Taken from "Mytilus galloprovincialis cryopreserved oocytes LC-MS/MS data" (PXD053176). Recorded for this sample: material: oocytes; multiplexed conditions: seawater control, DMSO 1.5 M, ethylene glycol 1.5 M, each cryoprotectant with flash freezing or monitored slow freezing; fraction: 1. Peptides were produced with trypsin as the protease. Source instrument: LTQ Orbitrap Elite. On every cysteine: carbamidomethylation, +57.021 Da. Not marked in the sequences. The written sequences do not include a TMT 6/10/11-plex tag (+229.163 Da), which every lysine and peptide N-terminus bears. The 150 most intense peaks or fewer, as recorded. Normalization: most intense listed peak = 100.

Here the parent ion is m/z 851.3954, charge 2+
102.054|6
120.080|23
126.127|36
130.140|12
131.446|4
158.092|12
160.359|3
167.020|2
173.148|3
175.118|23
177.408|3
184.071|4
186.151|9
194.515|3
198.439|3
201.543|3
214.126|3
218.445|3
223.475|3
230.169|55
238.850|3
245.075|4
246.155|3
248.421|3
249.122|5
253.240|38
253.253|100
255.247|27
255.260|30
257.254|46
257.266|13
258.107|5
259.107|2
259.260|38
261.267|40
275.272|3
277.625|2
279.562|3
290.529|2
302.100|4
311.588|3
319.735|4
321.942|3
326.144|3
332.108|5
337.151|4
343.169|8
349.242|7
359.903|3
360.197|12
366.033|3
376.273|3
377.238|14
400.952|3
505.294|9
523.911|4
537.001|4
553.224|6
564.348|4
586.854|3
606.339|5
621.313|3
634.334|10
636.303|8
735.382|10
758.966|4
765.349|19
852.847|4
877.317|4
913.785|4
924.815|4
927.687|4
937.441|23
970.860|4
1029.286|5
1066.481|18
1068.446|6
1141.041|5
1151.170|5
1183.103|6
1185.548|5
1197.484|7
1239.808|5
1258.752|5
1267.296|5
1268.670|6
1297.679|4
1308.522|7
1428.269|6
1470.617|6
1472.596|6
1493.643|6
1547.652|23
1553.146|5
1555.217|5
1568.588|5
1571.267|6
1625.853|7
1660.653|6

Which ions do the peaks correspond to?
- y1+ +R, 175.118
- y2+ +A, 246.155
- y3+ +N, 360.197
- y5+ +FE, 636.303
- y6+ +E, 765.349
- y9+ +TSD, 1068.446
- y10+ +E, 1197.484
- b1+ +F, 377.238
- b2+ +Q, 505.294
- b3+ +E, 634.334
- b4+ +T, 735.382
- b6+ +SD, 937.441
- b7+ +E, 1066.481
- y1-NH3+, 158.092
- y3-NH3+, 343.169
- y11-NH3+, 1308.522
- a1+, 349.242
- a3+, 606.339
- int(SDE), 332.108
- immonium E, 102.054
- immonium F, 120.080
- whole tag, 230.169
- reporter ion, 126.127
- reporter ion, 130.140

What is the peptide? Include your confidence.
FQETSDEFENAR, 99%